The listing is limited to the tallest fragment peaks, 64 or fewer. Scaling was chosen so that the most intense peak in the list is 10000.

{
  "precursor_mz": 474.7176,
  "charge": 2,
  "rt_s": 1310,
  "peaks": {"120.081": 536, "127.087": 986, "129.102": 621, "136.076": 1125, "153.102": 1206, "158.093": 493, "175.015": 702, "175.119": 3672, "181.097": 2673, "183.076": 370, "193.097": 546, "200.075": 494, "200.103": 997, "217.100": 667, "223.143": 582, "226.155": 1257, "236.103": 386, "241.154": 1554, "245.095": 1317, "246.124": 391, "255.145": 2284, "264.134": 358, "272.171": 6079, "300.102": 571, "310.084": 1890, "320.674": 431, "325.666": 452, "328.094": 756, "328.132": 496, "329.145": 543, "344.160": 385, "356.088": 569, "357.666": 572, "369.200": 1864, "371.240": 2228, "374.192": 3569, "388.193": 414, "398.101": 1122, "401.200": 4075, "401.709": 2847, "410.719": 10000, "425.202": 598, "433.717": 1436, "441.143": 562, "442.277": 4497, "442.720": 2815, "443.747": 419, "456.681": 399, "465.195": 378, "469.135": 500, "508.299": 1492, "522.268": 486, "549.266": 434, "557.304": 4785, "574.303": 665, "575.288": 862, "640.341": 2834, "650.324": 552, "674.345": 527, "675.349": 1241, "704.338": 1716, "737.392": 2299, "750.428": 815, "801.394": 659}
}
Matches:
1) M(+15.99)PM(+15.99)DAVPR - high, 99%
PTMs: oxidation on M1 and oxidation on M3 | Calculated mass: 947.4205 Da | Precursor mass error: +0.2 ppm | Intensity explained: 49% | Bonds covered: 7 of 7 | Protein's organism: Salpingoeca rosetta
Fragment ions: 158.093 = y1-NH3 | 175.119 = y1 | 181.097 = b2-CH4SO | 217.100 = a2 | 245.095 = b2 | 255.145 = y2-NH3 | 272.171 = y2 | 328.132 = b3-CH4SO | 344.160 = y6-NH3^2 | 369.200 = y7-CH4SO^2 | 371.240 = y3 | 401.200 = y7^2 | 442.277 = y4 | 442.720 = p-CH4SO^2 | 557.304 = y5 | 640.341 = y6-CH4SO | 704.338 = y6 | 737.392 = y7-CH4SO | 801.394 = y7

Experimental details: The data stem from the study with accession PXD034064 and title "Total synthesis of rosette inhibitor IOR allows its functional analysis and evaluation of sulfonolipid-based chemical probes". Proteolytic enzyme: trypsin.